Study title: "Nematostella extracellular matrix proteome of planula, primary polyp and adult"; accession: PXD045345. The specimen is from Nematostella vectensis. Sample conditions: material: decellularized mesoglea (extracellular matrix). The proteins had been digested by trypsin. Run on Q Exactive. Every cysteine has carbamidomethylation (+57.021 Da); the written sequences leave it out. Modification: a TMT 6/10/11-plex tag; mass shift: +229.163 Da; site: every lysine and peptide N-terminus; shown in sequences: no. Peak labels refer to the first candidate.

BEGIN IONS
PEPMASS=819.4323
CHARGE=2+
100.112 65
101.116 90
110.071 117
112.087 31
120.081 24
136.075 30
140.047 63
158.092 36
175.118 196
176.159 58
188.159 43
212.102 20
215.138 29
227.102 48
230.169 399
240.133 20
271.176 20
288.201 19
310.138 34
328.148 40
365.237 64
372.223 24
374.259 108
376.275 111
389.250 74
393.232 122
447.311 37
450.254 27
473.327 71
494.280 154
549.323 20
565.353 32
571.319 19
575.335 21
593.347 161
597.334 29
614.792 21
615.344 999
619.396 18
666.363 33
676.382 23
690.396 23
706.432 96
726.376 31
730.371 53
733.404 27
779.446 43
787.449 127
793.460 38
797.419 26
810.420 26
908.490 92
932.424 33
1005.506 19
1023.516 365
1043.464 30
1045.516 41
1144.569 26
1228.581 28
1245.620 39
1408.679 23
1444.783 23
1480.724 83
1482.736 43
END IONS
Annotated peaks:
- y1 +R, 175.118
- y2 +L, 288.201
- y3 +T, 389.250
- y5 +PE, 615.344
- y6 +D, 730.371
- y8 +SD, 932.424
- y9 +I, 1045.516
- y11 +TV, 1245.620
- b1 +Y, 393.232
- b2 +T, 494.280
- b3 +V, 593.347
- b4 +I, 706.432
- b5 +S, 793.460
- b6 +D, 908.490
- b7 +D, 1023.516
- y1-NH3, 158.092
- y2-NH3, 271.176
- y3-NH3, 372.223
- y5-H2O, 597.334
- b3-H2O, 575.335
- b7-H2O, 1005.506
- a1, 365.237
- a3, 565.353
- p-H2O++, 810.420
- int. TL, 215.138
- int. PE, 227.102
- int. PET-H2O, 310.138
- int. PET, 328.148
- R-NH3 immonium, 112.087
- Y immonium, 136.075
- cleaved tag, 230.169
Putative peptide: YTVISDDPETLR (99%)
Precursor error: -0.6 ppm | Share of listed intensity explained: 69% | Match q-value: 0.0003 | Observed mass: 1636.850 Da